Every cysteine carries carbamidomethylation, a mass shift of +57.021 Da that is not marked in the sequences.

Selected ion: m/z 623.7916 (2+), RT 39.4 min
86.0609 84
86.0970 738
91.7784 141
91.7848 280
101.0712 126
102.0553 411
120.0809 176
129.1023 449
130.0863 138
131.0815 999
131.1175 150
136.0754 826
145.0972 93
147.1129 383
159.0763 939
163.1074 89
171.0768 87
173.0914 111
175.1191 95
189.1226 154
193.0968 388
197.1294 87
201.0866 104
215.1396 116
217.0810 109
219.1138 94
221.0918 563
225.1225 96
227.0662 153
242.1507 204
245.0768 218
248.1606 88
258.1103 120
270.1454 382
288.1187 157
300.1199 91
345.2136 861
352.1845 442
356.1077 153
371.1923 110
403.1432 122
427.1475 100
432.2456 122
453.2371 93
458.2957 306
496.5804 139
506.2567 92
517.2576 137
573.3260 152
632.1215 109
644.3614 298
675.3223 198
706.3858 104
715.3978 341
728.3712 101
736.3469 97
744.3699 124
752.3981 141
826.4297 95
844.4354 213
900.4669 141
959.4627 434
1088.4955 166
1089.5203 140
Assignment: SAEDEAADLPTK
Confidence: 99%
Modified residues: none; Elemental formula: C51H83N13O23; Monoisotopic mass: 1245.5725 Da; Precursor error: -3.1 ppm; Bonds covered: 10 of 11; Taxon: Mus musculus; Neutral mass: 1245.569 Da; Residues the ladder does not order: S1-A2
Labelled peaks: 147.1129 y(1), 248.1606 y(2), 345.2136 y(3), 458.2957 y(4), 573.3260 y(5), 644.3614 y(6), 715.3978 y(7), 844.4354 y(8), 959.4627 y(9), 1088.4955 y(10), 159.0763 b(2), 288.1187 b(3), 403.1432 b(4), 129.1023 y(1)-H2O, 130.0863 y(1)-NH3, 826.4297 y(8)-H2O, 131.0815 a(2), 173.0914 internal AE-CO, 201.0866 internal AE, 217.0810 internal ED-CO, 227.0662 internal ED-H2O, 245.0768 internal ED, 258.1103 internal AAD, 371.1923 internal AADL, 86.0970 Imm-L/I, 102.0553 Imm-E

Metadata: The sample was sourced from Mus musculus. Sample details: material: retina; genotype: Pde6b rd10 homozygous; health: retinitis pigmentosa model; time: postnatal day 38; setting: dark rearing to postnatal day 28, then cyclic light rearing for 9 days; sex: male. Digest: trypsin. Fragmentation: HCD; instrument: Q Exactive.